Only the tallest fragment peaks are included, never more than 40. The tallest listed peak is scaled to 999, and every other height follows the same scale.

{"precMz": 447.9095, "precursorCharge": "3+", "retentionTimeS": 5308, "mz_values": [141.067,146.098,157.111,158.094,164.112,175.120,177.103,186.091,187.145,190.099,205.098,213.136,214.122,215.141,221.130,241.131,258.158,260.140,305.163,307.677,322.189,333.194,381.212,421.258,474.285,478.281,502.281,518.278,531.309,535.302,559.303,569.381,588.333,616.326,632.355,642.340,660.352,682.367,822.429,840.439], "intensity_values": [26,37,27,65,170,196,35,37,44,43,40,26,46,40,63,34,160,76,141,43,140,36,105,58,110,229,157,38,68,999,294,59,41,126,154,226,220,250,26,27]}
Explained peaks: y5 at 535.302, b5 at 559.303, y6 at 682.367, y4 at 478.281, b6-H2O at 642.340, b6 at 660.352, y1 at 175.120, b2 at 258.158, b4 at 502.281, a6 at 632.355, y2-NH3 at 305.163, y2 at 322.189, a4 at 474.285, a5 at 531.309, y1-NH3 at 158.094, y3 at 421.258, internal GGV at 214.122, internal FG at 205.098, y5-NH3 at 518.278, internal FG-CO at 177.103, b2-NH3 at 241.131, y8 at 840.439, y1-H2O at 157.111, y8-H2O at 822.429
Best match: RTPFGTFGGVFR [99%]
PTMs: none | Molecular formula: C63H92N18O15 | Precursor mass error: +5.7 ppm | Bond coverage: 9 of 11 | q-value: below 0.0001 | Precursor neutral mass: 1340.707 Da

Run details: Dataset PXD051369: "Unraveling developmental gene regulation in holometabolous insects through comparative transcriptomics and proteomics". Sample species: Bombyx mori. Conditions of this sample: material: whole animal; time: egg, freshly laid (white); stage: egg. Proteolysis: trypsin. Instrument: Orbitrap Exploris 480, HCD.